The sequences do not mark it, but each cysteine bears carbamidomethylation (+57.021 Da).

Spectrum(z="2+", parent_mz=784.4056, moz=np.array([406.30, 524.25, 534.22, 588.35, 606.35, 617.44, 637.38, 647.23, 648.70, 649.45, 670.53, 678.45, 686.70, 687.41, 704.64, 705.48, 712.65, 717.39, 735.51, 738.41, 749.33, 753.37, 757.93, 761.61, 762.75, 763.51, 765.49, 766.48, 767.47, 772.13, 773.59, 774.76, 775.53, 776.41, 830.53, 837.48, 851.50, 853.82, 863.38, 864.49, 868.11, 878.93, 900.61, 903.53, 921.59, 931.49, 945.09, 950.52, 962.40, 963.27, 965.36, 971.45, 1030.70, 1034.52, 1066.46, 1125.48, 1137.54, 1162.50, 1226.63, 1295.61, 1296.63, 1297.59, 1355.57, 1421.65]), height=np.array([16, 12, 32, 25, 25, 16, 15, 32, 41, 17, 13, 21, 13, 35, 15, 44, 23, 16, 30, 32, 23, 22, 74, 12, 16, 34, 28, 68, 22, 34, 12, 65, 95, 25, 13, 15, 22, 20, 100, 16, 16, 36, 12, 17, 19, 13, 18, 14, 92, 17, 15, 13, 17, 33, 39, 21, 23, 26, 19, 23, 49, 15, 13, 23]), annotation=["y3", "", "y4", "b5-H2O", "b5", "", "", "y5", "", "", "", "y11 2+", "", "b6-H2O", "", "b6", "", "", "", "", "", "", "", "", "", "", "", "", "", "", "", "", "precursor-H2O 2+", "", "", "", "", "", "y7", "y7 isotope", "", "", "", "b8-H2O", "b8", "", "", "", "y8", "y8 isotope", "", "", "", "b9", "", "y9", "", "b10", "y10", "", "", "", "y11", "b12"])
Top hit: VIETYVSEIQQMK
Assignment confidence: 99%
Modifications: none | Formula: C69H114N16O23S | Precursor error: +0.2 ppm | Backbone bonds with an ion: 9 of 12 | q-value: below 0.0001 | Precursor neutral mass: 1566.797 Da | Order not shown by the fragments: V1-I2, S7-E8, Q11-M12

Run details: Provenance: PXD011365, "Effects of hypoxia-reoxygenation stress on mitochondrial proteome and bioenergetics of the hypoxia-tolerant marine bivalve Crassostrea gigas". Taxon: Magallana gigas. Experimental condition: material: gill mitochondria; extract: phosphoprotein-enriched mitochondrial proteins. The sample was digested using trypsin. Fragment m/z values are accurate only to about 0.5.